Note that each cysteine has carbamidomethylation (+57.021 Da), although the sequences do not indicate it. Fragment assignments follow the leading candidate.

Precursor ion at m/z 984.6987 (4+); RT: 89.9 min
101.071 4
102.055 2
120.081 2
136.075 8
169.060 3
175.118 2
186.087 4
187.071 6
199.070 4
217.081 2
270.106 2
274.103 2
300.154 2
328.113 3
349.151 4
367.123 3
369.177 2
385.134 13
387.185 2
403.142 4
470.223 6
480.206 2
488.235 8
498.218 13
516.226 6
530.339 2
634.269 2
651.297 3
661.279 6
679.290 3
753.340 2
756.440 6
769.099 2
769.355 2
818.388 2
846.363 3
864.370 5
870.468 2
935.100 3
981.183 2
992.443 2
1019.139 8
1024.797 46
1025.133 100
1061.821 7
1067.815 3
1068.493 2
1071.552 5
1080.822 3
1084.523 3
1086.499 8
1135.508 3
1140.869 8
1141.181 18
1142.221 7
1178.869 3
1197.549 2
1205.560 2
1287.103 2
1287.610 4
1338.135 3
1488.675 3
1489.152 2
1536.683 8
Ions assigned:
175.118: y1
530.339: y4
756.440: y6
870.468: y7
1071.552: y9
818.388: y14²⁺
1205.560: y20²⁺
1287.103: y21²⁺
935.100: y23³⁺
992.443: y25³⁺
1536.683: y26²⁺
1024.797: y26³⁺
1086.499: y28³⁺
1140.869: y29³⁺
1197.549: y31³⁺
217.081: b2
403.142: b4
516.226: b5
679.290: b6
864.370: b8
1178.869: b31³⁺
199.070: b2-H2O
328.113: b3-H2O
385.134: b4-H2O
498.218: b5-H2O
661.279: b6-H2O
846.363: b8-H2O
102.055: a1
488.235: a5
651.297: a6
169.060: int. EG-H2O
186.087: int. GQ
187.071: int. EG
270.106: int. PGD
274.103: int. SEG
300.154: int. EGL
387.185: int. SEGL
101.071: imm(Q)
120.081: imm(F)
136.075: imm(Y)
1025.133: y26³⁺ 13C
1287.610: y21²⁺ 13C
Putative peptide: ESEGLYGQPGDETYQDIFRDFSQMASNNPEKLNR
ID confidence: secure, 99%
Modifications: none | Formula: C168H251N47O61S | Calculated monoisotopic mass: 3934.7704 Da | Intensity explained: 78% | Protein: Arf-GAP with coiled-coil, ANK repeat and PH domain-containing protein 2 (ACAP2, Q15057) | Protein's organism: Homo sapiens | Observed mass: 3934.766 Da | Order not shown by the fragments: E1-S2, G7-Q8, G10-D11, E12-T13, Q15-D20, F21-A25, S26-N27, P29-E30, L32-N33

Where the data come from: Organism of origin: Homo sapiens. Sample conditions: extract: whole proteome; method: triplex SILAC (light/medium/heavy), basic reversed-phase fractionation, Q Exactive; silac mix: light lenalidomide 1 uM, medium lenalidomide 10 uM, heavy DMSO; fraction: 11. Proteins were proteolysed with trypsin. The fragmentation method was HCD.